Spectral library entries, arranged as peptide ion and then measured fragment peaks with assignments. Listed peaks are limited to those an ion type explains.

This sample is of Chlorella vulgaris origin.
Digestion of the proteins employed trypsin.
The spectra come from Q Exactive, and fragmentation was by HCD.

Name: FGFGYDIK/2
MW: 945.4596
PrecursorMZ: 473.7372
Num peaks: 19
120.081 100 imm(F)
129.102 14 y1-H2O
130.086 7 y1-NH3
136.076 8 imm(Y)
147.113 10 y1
177.102 8 a2
193.097 2 GY-CO internal
205.097 8 b2
221.093 2 GY internal
260.196 10 y2
262.119 2 GFG internal
279.098 1 YD internal
336.118 6 GYD internal
375.223 2 y3
483.185 3 FGYD internal
538.292 3 y4
595.309 7 y5
742.374 3 y6
799.397 9 y7
Estimated confidence: very high

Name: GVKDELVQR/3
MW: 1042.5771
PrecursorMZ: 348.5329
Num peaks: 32
101.071 5 imm(Q)
101.108 2 imm(K)
102.055 12 imm(E)
112.087 9 imm(R-NH3)
129.102 100 a2
129.112 2 imm(R)
157.097 5 b2
157.109 2 y1-H2O
158.092 8 y1-NH3
175.119 52 y1
201.626 5 y3++
217.081 2 DE-CO internal
228.135 5 VQ internal
228.170 2 VK internal
244.129 10 KD internal
245.076 7 DE internal
285.167 7 y2-H2O
286.150 22 y2-NH3
303.177 69 y2
355.161 6 KDE-H2O internal
373.172 7 KDE internal
382.209 7 b4-H2O
385.219 2 y3-NH3
400.217 8 b4
402.245 63 y3
435.737 2 y7-NH3++
486.256 5 KDEL internal
511.252 6 b5-H2O
515.329 6 y4
529.260 19 b5
642.345 6 b6
759.393 5 y6
Estimated confidence: very high

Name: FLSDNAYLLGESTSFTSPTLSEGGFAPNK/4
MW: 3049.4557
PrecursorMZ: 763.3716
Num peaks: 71
102.055 21 imm(E)
120.081 92 imm(F)
129.102 14 y1-H2O
130.086 4 y1-NH3
136.076 31 imm(Y)
147.113 7 y1
159.077 6 GE-CO internal
161.092 6 ST-CO internal
171.076 19 ST-H2O internal
171.113 16 LG internal
181.097 14 PT-H2O internal
185.092 4 SP internal
187.071 19 GE internal
189.087 16 ST internal
199.071 7 ES-H2O internal
199.107 13 PT internal
201.123 4 LS internal
207.113 12 AY-CO internal
212.103 18 PN internal
217.081 10 ES internal
227.175 4 LL internal
233.165 39 a2
235.107 8 AY internal
244.128 5 y2-NH3
256.093 8 GES-H2O internal
261.158 28 b2
262.119 5 GGF internal
268.129 9 TSP-H2O internal
274.101 7 GES internal
286.138 4 TSP internal
300.155 5 LGE internal
301.114 5 DNA internal
317.108 4 SDN internal
318.145 12 TSF-H2O internal
333.155 5 GGFA internal
336.155 6 TSF internal
340.198 8 y3-H2O
341.180 15 y3-NH3
348.191 4 b3
349.150 5 NAY internal
358.208 100 y3
388.145 9 SDNA internal
399.225 5 SPTL internal
429.246 31 y4
463.223 6 b4
560.235 5 b5-NH3
576.315 8 y5
577.259 4 b5
600.303 5 y12-H2O++
609.314 16 y12++
631.273 10 b6-NH3
633.337 15 y6
648.296 14 b6
652.827 4 y13++
690.356 65 y7
783.366 4 a7
793.349 4 b7-H2O
794.335 14 b7-NH3
811.362 19 b7
819.398 21 y8
888.420 4 y9-H2O
889.410 5 y9-NH3
906.430 51 y9
924.446 20 b8
1019.513 14 y10
1037.531 9 b9
1120.564 8 y11
1199.614 5 y12-H2O
1217.616 28 y12
1304.643 9 y13
1405.699 6 y14
Estimated confidence: very high

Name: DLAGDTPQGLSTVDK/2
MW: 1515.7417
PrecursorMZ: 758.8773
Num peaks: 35
101.071 9 imm(Q)
129.066 8 AG internal
129.102 28 y1-H2O
130.086 10 y1-NH3
143.117 4 GL-CO internal
147.113 16 y1
171.112 5 GL internal
181.097 4 TP-H2O internal
199.108 4 TP internal
201.123 100 a2
217.081 12 DT internal
226.118 11 PQ internal
229.118 54 b2
240.135 4 GLS-H2O internal
242.150 3 LAG internal
244.093 12 AGD internal
244.129 3 y2-H2O
258.145 5 GLS internal
262.139 14 y2
274.103 13 GDT internal
283.139 5 PQG internal
300.156 12 b3
345.140 11 AGDT internal
357.176 3 b4
396.224 3 PQGL internal
462.253 9 y4
472.755 10 y9++
549.286 20 y5
573.251 9 b6
719.394 18 y7
944.505 55 y9
1045.547 12 y10
1160.583 4 y11
1217.607 22 y12
1288.634 8 y13
Estimated confidence: very high